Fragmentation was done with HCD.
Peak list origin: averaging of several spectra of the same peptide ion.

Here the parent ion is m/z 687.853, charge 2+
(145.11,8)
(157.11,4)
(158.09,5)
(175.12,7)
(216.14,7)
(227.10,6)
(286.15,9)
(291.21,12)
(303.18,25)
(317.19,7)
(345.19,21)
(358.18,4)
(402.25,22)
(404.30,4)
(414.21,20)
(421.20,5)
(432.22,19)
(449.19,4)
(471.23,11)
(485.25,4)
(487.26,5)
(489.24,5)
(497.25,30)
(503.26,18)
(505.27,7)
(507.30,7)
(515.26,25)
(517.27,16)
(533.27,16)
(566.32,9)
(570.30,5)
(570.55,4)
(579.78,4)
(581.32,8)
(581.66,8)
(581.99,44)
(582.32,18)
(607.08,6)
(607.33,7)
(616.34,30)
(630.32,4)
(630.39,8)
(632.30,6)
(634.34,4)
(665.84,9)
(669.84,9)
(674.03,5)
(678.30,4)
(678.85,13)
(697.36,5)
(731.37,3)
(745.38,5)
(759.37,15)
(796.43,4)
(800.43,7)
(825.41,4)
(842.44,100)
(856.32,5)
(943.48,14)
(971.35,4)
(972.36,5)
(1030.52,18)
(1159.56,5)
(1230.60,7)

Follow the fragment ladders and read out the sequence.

The precursor is at m/z 687.853, its charge is 2+, and its neutral mass is 1373.691 Da.

y ions in order from the C-terminus, measured from water plus a proton (19.018):
y1 175.12: +156.10 = R
y2 303.18: +128.06 = Q
y4 503.26: +200.08 = possibly A + E, or C + P
y5 616.34: +113.08 = L/I
y6 745.38: +129.04 = E
y7 842.44: +97.06 = P
y9 1030.52: +188.08 = possibly G + M, or S + T
y10 1159.56: +129.04 = E
What remains between the final y ion and the whole peptide (MH+)? 215.14 = A with the terminal +144.10

Reading from the N-terminal end, the b series starts at a proton (1.007):
b1 216.14: +215.13 = A with the terminal +144.10
b2 345.19: +129.05 = E
b3 432.22: +87.03 = S
b4 533.27: +101.05 = T
b5 630.32: +97.05 = P
b6 759.37: +129.05 = E
b8 943.48: +184.11 = possibly A + L/I
Gap between the last b ion and the whole peptide (MH+, less water): 413.21 = an unresolved gap

From b 943.48, y 503.26 and the neutral mass: 71.03 = A
From b 943.48, y 303.18 and the neutral mass: 129.05 = E

Assigned peptide (+144.10)-AESTPEIAEQR, theoretical mass 1373.691 Da. The steps do not tell L from I, so the letters chosen there are not shown by the ladders.

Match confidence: confident, 99%
Matched peaks: 145.11 (cleaved tag) | 157.11 (y(1)-H2O+) | 158.09 (y(1)-NH3+) | 175.12 (y(1)+) | 216.14 (b(1)+) | 227.10 (int. PE) | 286.15 (y(2)-NH3+) | 303.18 (y(2)+) | 317.19 (a(2)+) | 345.19 (b(2)+) | 414.21 (b(3)-H2O+) | 432.22 (b(3)+) | 485.25 (y(4)-H2O+) | 503.26 (y(4)+) | 505.27 (a(4)+) | 515.26 (b(4)-H2O+) | 533.27 (b(4)+) | 616.34 (y(5)+) | 630.32 (b(5)+) | 678.85 (prec-H2O++) | 731.37 (a(6)+) | 745.38 (y(6)+) | 759.37 (b(6)+) | 825.41 (y(7)-NH3+) | 842.44 (y(7)+) | 943.48 (b(8)+) | 1030.52 (y(9)+) | 1159.56 (y(10)+)